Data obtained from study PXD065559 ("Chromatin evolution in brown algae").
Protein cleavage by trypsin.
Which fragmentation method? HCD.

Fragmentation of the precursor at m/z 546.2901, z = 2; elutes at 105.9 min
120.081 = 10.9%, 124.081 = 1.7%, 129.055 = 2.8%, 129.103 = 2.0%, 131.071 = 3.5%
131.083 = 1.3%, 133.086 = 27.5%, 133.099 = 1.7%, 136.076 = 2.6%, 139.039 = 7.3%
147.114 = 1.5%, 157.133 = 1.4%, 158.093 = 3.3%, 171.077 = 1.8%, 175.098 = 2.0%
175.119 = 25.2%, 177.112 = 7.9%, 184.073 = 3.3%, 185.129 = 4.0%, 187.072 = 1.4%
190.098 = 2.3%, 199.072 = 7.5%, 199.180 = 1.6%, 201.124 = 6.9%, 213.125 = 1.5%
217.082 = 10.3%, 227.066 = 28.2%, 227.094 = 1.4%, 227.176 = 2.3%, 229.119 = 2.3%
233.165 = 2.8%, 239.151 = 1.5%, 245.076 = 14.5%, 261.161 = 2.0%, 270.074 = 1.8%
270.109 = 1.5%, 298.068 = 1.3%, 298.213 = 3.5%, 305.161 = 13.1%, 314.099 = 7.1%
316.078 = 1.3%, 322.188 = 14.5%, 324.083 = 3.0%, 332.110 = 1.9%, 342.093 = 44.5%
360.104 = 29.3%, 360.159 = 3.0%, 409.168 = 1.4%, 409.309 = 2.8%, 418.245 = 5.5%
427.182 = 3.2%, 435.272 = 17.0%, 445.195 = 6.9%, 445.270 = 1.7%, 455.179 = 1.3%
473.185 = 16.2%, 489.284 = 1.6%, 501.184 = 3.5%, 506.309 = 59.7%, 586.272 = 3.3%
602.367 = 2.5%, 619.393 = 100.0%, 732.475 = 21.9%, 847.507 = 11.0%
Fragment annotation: 120.081 [immonium F], 157.133 [LA-CO internal], 158.093 [y(1)-NH3], 175.119 [y(1)], 185.129 [LA internal], 199.180 [IL-CO internal], 201.124 [DI-CO internal], 217.082 [a(2)], 227.066 [b(2)-H2O], 227.176 [IL internal], 229.119 [DI internal], 233.165 [LF-CO internal], 245.076 [b(2)], 261.161 [LF internal], 298.213 [ILA internal], 305.161 [y(2)-NH3], 322.188 [y(2)], 332.110 [a(3)], 342.093 [b(3)-H2O], 360.104 [b(3)], 418.245 [y(3)-NH3], 435.272 [y(3)], 445.195 [a(4)], 455.179 [b(4)-H2O], 473.185 [b(4)], 489.284 [y(4)-NH3], 506.309 [y(4)], 586.272 [b(5)], 602.367 [y(5)-NH3], 619.393 [y(5)], 732.475 [y(6)], 847.507 [y(7)]
Top hit: (+27.99)-DTDILALFR
Posterior probability: 70%
Competing matches: (+27.99)-DTDLLALFR - 15%
Leucine and isoleucine cannot be told apart here.